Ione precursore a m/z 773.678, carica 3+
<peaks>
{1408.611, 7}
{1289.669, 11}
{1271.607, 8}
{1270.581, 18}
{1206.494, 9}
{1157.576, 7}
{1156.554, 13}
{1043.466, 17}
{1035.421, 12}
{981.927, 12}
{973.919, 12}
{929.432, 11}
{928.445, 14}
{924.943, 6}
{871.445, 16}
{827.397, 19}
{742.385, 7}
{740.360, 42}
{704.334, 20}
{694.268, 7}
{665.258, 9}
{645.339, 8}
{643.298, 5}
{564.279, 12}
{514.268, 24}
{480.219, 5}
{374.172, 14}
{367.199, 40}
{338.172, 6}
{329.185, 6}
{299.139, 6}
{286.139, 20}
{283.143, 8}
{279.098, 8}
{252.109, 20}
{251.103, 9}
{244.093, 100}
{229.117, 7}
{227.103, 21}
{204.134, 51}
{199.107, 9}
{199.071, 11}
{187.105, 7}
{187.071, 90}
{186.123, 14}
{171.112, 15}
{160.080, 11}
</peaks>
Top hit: DAGLDYYNHNLDTSPEFYGK
Chance of being right: 99%
Molecular formula: C104H143N25O36; Monoisotopic mass: 2318.0128 Da; Explained intensity: 76%; Bond coverage: 14 of 19; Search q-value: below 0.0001; Protein: Biotin synthase (bioB, Q1LS73); Position in protein: 172-191; Protein's organism: Cupriavidus metallidurans; Order not shown by the fragments: D1-A2, D5-N8, G19-K20
Fragment matches: 244.093 -> b3, 187.071 -> b2, 204.134 -> y2, 740.360 -> y6, 367.199 -> y3, 514.268 -> y4, 227.103 -> internal-PE, 704.334 -> y12(2+), 252.109 -> internal-NH, 286.139 -> internal-GLD, 827.397 -> y7, 1270.581 -> y11, 1043.466 -> y9, 171.112 -> internal-GL, 928.445 -> y8, 374.172 -> internal-PEF, 186.123 -> y2-H2O, 1156.554 -> y10, 981.927 -> y16(2+), 199.107 -> internal-PE-CO, 251.103 -> internal-DY-CO, 279.098 -> internal-DY, 229.117 -> internal-LD, 187.105 -> y2-NH3, 643.298 -> y5, 480.219 -> internal-HNLD

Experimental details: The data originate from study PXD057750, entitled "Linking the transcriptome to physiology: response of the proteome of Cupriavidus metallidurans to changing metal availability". organism=Cupriavidus metallidurans CH34. The sample: medium: Tris-buffered mineral salt medium with sodium gluconate. Cleaved with trypsin. Instrument: Orbitrap Exploris 480 (fragmentation by HCD).